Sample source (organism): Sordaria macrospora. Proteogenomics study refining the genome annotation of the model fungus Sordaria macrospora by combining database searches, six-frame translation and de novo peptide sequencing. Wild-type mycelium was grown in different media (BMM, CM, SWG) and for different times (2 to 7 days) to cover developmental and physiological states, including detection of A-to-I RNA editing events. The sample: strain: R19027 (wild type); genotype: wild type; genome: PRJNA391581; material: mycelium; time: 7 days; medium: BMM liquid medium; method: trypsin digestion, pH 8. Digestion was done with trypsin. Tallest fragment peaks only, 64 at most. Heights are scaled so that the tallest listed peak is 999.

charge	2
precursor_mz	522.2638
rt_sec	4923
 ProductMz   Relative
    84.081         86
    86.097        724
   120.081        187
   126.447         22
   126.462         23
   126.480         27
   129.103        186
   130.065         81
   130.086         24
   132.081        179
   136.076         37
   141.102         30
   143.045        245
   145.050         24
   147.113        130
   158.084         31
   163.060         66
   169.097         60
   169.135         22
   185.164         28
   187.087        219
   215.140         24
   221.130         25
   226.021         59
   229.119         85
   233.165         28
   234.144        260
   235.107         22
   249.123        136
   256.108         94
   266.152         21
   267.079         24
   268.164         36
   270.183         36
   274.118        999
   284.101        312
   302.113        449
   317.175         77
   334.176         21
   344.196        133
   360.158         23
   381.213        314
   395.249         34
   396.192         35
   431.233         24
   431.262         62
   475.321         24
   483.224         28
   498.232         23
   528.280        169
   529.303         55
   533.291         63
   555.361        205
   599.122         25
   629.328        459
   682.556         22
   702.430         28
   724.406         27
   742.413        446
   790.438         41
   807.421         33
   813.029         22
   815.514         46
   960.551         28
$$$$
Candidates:
1. DWITFFSK	0.99
Formula: C52H70N10O13; Precursor mass error: +0.6 ppm; Explained intensity: 68%; Protein match: Cytochrome b5 heme-binding domain-containing protein (SMACR_04384, A0A8S8ZGG0); Residues: 99-106; Species: Sordaria macrospora; Neutral mass: 1042.513 Da; Stretches of unproven order: D1-W2
Fragment ions: 84.081: imm(K-NH3) | 86.097: imm(L/I) | 120.081: imm(F) | 129.103: y(1)-H2O | 130.086: y(1)-NH3 | 147.113: y(1) | 215.140: int(IT) | 221.130: int(TF-CO) | 234.144: y(2) | 235.107: int(FS) | 249.123: int(TF) | 274.118: a(2) | 284.101: b(2)-H2O | 302.113: b(2) | 381.213: y(3) | 396.192: int(TFF) | 483.224: int(TFFS) | 498.232: b(4)-H2O | 528.280: y(4) | 629.328: y(5) | 724.406: y(6)-H2O | 742.413: y(6)